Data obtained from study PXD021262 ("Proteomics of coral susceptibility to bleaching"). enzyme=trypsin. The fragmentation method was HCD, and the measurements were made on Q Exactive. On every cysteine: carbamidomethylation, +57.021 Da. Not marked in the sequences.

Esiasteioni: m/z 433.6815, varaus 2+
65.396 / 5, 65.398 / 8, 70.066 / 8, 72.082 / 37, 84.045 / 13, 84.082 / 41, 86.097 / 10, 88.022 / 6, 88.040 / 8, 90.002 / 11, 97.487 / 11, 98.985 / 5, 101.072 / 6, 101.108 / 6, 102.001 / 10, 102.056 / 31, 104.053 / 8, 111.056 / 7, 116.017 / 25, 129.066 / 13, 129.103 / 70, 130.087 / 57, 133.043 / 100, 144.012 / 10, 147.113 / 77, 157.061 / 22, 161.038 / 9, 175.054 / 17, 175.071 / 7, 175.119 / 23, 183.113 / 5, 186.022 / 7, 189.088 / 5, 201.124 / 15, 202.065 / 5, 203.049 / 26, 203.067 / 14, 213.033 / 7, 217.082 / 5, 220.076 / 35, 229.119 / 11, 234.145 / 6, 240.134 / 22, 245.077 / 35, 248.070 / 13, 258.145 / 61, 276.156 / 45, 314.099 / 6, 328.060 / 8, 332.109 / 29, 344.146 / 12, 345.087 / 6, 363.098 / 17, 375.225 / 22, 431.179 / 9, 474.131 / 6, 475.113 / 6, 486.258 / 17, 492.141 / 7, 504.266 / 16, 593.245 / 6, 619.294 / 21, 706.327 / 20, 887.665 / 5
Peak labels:
ion	m/z
imm. V	72.082
imm. E-H2O	84.045
imm. K-NH3	84.082
imm. D	88.040
imm. K	101.108
imm. E	102.056
y1-H2O	129.103
y1-NH3	130.087
a1	133.043
y1	147.113
internal-SD-CO	175.071
internal-EV-CO	201.124
internal-SD	203.067
internal-DE-CO	217.082
a2	220.076
internal-EV	229.119
internal-DE	245.077
b2	248.070
y2-H2O	258.145
y2	276.156
internal-SDE-H2O	314.099
internal-SDE	332.109
internal-DEV	344.146
b3-H2O	345.087
b3	363.098
y3	375.225
internal-SDEV	431.179
b4-H2O	474.131
y4-H2O	486.258
b4	492.141
y4	504.266
y5	619.294
y6	706.327
Putative peptide: CSDEVEK
Certainty: near certain
PTMs: only the fixed ones
Mass error: -0.3 ppm
Share of listed intensity explained: 73%
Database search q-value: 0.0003